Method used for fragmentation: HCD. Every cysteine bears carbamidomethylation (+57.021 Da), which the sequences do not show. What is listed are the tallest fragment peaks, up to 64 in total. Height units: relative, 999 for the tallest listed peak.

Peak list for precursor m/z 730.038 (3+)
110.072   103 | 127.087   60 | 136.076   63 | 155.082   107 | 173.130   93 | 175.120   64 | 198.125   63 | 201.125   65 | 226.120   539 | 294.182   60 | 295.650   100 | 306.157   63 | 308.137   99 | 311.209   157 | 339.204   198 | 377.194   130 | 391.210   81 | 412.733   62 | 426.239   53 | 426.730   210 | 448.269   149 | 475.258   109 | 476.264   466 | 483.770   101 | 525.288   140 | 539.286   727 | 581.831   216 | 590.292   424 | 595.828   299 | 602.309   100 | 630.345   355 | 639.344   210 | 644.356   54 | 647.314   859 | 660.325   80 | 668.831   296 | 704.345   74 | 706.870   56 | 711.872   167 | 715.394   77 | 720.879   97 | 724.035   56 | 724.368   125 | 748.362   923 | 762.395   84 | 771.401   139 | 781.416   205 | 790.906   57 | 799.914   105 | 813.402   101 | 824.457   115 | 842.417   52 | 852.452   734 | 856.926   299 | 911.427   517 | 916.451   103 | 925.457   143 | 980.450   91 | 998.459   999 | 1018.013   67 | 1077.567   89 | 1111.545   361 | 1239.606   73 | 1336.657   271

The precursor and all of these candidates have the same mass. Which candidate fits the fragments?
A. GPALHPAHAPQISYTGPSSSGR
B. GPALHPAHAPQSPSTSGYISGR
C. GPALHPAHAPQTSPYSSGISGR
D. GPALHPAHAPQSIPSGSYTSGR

A. The b and y ions that match come to 31 for A, 20 for B, 20 for C and 22 for D.

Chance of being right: 99%
Peaks accounted for:
110.072: H immonium
127.087: a2
136.076: Y immonium
155.082: b2
173.130: IS-CO internal
175.120: y1
198.125: a3
201.125: IS internal
226.120: b3
295.650: y6^2+
306.157: HPA internal
311.209: a4
339.204: b4
377.194: PAHA internal
391.210: b8^2+
426.239: PQIS internal
426.730: b9^2+
448.269: a5
475.258: b10^2+
476.264: b5
539.286: b11^2+
590.292: y6
595.828: b12^2+
602.309: PAHAPQ internal
630.345: b13-H2O^2+
639.344: b13^2+
644.356: b7
647.314: y7
660.325: y13-NH3^2+
668.831: y13^2+
704.345: y14^2+
711.872: b14-H2O^2+
720.879: b14^2+
724.035: precursor-H2O^3+
724.368: precursor-NH3^3+
748.362: y8
762.395: b15-H2O^2+
771.401: b15^2+
781.416: b8
790.906: b16-H2O^2+
799.914: b16^2+
824.457: a9
852.452: b9
856.926: y17^2+
911.427: y9
916.451: y18-H2O^2+
925.457: y18^2+
980.450: y10-H2O
998.459: y10
1077.567: b11
1111.545: y11
1239.606: y12
1336.657: y13